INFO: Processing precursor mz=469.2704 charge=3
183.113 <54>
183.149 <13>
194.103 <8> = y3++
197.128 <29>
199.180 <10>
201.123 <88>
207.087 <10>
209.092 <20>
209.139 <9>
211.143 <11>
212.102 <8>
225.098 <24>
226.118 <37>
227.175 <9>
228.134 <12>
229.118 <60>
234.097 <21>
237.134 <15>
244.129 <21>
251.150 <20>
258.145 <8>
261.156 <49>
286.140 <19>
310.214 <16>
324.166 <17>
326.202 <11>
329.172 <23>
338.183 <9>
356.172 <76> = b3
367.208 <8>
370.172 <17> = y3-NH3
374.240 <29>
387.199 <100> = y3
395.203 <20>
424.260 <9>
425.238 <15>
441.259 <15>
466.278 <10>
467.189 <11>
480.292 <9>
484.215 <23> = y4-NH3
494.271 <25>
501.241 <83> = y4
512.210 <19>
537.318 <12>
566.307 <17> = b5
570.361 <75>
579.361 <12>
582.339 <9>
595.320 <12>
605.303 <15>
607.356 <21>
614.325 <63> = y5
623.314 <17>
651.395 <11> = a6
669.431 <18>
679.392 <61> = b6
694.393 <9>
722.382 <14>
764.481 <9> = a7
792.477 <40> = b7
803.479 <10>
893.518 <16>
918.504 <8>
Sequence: FAHLPLLLNPDR - 0.99
Modifications: none
Share of listed intensity explained: 33%
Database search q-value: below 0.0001
Protein match: Glutamate--tRNA ligase (gltX, Q9F724)
Protein positions: 246-257
Protein's organism: Chlorobaculum tepidum
Residues the ladder does not order: F1-H3, L4-P5, P10-R12

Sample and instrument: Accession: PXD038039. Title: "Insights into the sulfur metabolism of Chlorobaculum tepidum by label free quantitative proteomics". Sample origin: Chlorobaculum tepidum TLS. The sample: material: whole cell lysate; time: 40 hours post incubation. Peptides were generated by digestion with trypsin. Fragmentation type: HCD.